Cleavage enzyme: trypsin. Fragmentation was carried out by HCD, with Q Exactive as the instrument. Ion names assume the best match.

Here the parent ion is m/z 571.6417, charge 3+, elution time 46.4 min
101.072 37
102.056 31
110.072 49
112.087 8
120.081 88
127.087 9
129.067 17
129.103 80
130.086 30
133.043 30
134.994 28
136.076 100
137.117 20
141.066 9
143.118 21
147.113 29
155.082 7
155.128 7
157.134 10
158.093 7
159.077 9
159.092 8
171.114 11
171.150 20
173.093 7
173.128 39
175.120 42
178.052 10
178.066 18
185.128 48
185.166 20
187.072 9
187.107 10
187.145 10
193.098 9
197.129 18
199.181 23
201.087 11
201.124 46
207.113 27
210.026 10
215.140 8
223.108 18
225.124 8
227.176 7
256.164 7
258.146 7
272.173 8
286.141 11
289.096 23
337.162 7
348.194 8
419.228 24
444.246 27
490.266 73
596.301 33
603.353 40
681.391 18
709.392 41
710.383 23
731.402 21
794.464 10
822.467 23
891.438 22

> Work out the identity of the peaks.
Imm-Q at 101.072; Imm-C(cam) at 133.043; Imm-Y at 136.076; a2 at 173.128; y1 at 185.128; b2 at 201.124; y2 at 256.164; int(IAY) at 348.194; y3 at 419.228; y4 at 490.266; b5 at 596.301; y5 at 603.353; a6 at 681.391; b6 at 709.392; y6 at 731.402; b7 at 822.467; y7 at 891.438

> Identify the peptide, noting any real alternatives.
VTNR[Label:13C(6)15N(4)]DIIC[Carbamidomethyl]QIAYAR[Label:13C(6)15N(4)] (almost certain)

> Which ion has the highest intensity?
The peak at m/z 136.076 is the ion Imm-Y, which here means the immonium ion of tyrosine.

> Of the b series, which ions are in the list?
b2, b5, b6 and b7.

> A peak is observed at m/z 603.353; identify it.
Ion: y5. m/z: 603.353. Corresponds to the last 5 residues (IAYAR), charge 1+.

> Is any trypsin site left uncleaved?
Zero missed sites.